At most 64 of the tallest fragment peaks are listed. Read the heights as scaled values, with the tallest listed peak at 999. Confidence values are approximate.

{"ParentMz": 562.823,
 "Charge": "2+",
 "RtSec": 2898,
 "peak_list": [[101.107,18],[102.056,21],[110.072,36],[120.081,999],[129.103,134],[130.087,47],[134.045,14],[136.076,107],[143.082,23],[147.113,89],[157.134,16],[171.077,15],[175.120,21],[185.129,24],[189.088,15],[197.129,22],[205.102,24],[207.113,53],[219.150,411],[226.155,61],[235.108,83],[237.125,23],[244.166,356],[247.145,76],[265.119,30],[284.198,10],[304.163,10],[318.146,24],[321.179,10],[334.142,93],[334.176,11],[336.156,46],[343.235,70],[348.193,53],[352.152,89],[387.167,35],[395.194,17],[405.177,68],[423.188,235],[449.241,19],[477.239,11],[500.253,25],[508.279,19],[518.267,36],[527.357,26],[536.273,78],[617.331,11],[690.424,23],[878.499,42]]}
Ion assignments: F immonium at 120.081 | a2 at 219.150 | y2 at 244.166 | int(STYA) at 423.188 | y1-H2O at 129.103 | Y immonium at 136.076 | int(STY-H2O) at 334.142 | int(STY) at 352.152 | y1 at 147.113 | int(FS) at 235.108 | b2 at 247.145 | y3 at 343.235 | y2-H2O at 226.155 | int(YAI) at 348.193 | int(FS-CO) at 207.113 | y1-NH3 at 130.087 | int(FST) at 336.156 | y8 at 878.499 | int(TY) at 265.119 | y5 at 527.357 | int(AI) at 185.129 | int(FST-H2O) at 318.146 | y6 at 690.424 | int(TY-CO) at 237.125 | int(VP) at 197.129 | int(TYAI) at 449.241 | K immonium at 101.107 | int(AI-CO) at 157.134 | int(ST-H2O) at 171.077 | int(ST) at 189.088 | b3 at 334.176 | int(AIV) at 284.198
First choice: VFSTYAIVPK (confidence 99%)
PTMs: none | Elemental formula: C55H85N11O14 | Theoretical neutral mass: 1123.6277 Da | Matched intensity: 88% | Cleavages seen: 7 of 9 | Neutral mass: 1123.631 Da

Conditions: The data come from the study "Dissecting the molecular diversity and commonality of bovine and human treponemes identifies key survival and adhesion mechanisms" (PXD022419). The sample: material: cell pellet. Digest: trypsin. Data acquired on Q Exactive.